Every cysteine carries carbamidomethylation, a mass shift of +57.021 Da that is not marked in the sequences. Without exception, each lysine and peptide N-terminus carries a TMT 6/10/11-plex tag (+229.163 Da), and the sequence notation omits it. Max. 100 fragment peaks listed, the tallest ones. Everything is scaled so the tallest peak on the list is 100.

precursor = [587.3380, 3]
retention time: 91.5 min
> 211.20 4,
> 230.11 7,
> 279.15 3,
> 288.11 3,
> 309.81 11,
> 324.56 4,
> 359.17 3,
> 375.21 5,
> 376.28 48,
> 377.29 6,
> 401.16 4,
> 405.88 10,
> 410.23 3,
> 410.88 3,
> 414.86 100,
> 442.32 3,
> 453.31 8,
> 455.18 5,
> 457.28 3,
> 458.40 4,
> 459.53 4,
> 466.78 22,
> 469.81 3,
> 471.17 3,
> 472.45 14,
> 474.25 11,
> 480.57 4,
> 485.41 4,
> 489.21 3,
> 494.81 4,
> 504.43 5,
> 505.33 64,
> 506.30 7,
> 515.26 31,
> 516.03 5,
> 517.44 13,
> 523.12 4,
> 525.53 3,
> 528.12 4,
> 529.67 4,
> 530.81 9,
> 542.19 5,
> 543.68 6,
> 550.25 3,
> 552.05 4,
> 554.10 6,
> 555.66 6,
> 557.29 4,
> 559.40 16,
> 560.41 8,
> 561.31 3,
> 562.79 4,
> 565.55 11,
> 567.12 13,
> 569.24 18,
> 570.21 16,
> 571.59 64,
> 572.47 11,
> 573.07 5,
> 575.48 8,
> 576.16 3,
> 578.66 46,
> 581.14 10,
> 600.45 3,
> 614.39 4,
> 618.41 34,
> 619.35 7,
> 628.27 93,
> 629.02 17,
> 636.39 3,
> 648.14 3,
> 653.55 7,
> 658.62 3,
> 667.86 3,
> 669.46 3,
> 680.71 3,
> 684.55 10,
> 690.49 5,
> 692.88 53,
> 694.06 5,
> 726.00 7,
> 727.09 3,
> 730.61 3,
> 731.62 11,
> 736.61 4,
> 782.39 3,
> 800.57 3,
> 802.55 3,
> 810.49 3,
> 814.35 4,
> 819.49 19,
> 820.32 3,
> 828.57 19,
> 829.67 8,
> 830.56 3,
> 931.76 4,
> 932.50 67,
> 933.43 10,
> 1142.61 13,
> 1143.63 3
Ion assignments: y3(2+) 309.81, y1 376.28, y1 iso1 377.29, b6(2+) 410.23, y5(2+) 414.86, b7(2+) 466.78, y2 505.33, b8(2+) 515.26, y3 618.41, b10(2+) 628.27, b11(2+) 692.88, y4 731.62, b6 819.49, b6 iso1 820.32, y5 828.57, y5 iso1 829.67, b7 932.50, b7 iso1 933.43, b9 1142.61
Interpretation: QAMGSDLPIIEK (high, 99%)
Modified residues: only the fixed ones | Elemental formula: C72[13C]8H136N16[15N]2O23S | Precursor mass error: -1.9 ppm | Intensity explained: 52% | Organism: Homo sapiens

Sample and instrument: Sample from Homo sapiens. Protease for the digest: trypsin. Spectra were acquired by CID fragmentation; the instrument was Orbitrap Fusion Lumos. Fragment m/z values are accurate only to about 0.5.